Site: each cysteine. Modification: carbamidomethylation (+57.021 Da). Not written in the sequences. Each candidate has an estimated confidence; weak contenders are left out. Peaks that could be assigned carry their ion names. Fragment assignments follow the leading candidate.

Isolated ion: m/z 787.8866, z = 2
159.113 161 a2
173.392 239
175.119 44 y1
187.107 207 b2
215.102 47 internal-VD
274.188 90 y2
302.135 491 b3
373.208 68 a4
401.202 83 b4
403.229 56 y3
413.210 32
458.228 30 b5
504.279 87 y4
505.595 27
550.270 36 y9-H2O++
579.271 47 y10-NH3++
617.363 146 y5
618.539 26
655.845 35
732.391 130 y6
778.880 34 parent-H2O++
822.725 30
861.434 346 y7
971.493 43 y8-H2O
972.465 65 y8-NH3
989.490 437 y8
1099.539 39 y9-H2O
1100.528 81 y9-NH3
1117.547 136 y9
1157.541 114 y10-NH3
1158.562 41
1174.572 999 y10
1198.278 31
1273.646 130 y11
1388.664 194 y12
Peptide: SVDVGQQEDLTEVR
Confidence in the match: 99%
Formula: C64H107N19O27; Precursor error: +0.2 ppm; Intensity explained: 90%; Backbone bonds with an ion: 12 of 13; Protein match: Argininosuccinate synthase (argG, A0A0D8FSV4); Protein positions: 34-47; Order taken from the database: S1-V2

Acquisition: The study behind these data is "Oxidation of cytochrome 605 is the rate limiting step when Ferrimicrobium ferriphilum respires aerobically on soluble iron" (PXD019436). The sample was prepared from Ferrimicrobium acidiphilum DSM 19497. Sample details: run type: fraction series; strain: DSM 19497; material: cells; fraction: basic reverse phase fraction 02. Proteins were proteolysed with trypsin. Fragment spectra were generated by HCD and measured on Orbitrap Fusion.